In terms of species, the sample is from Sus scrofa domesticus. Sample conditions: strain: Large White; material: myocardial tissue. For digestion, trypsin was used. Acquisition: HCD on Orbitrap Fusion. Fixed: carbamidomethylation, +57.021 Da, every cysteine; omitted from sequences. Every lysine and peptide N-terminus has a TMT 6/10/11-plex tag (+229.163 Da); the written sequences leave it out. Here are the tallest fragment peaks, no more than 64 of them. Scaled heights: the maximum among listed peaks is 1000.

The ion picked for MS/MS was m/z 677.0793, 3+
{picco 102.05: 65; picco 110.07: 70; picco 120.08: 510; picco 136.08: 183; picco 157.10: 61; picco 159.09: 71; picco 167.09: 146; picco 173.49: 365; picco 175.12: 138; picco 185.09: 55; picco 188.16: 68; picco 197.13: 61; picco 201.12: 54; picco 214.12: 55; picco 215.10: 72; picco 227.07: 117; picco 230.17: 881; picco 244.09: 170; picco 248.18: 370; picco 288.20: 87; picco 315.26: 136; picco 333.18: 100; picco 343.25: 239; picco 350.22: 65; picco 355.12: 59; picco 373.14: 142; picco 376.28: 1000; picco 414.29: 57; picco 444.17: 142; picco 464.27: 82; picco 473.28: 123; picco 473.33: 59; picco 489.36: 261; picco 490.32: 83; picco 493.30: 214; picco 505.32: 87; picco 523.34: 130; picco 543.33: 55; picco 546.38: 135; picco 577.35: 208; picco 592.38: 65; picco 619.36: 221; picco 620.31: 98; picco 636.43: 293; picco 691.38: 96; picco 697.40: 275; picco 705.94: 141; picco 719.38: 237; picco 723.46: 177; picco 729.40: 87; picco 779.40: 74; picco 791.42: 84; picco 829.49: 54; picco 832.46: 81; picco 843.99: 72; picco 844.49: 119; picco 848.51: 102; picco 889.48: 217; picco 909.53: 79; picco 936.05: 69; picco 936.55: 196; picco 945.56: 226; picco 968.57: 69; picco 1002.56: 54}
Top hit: LFEPLRVPPDLFK 99%
Mods: only the fixed ones
Chemical formula: C93[13C]8H159N19[15N]2O22
Theoretical neutral mass: 2028.2178 Da
Error: -0.8 ppm
Intensity explained: 48%
Order not shown by the fragments: P4-R6, P9-D10
Ion assignments: 102.05 -> E immonium | 120.08 -> F immonium | 230.17 -> tag ion | 315.26 -> a1 | 343.25 -> b1 | 376.28 -> y1 | 473.28 -> y6 2+ | 490.32 -> b2 | 493.30 -> b6 2+ | 523.34 -> y2 | 619.36 -> b3 | 636.43 -> y3 | 697.40 -> b10 2+ | 705.94 -> y10 2+ | 843.99 -> y12 2+ | 844.49 -> y12 2+ isotope | 848.51 -> y5 | 945.56 -> y6 | 968.57 -> b6-NH3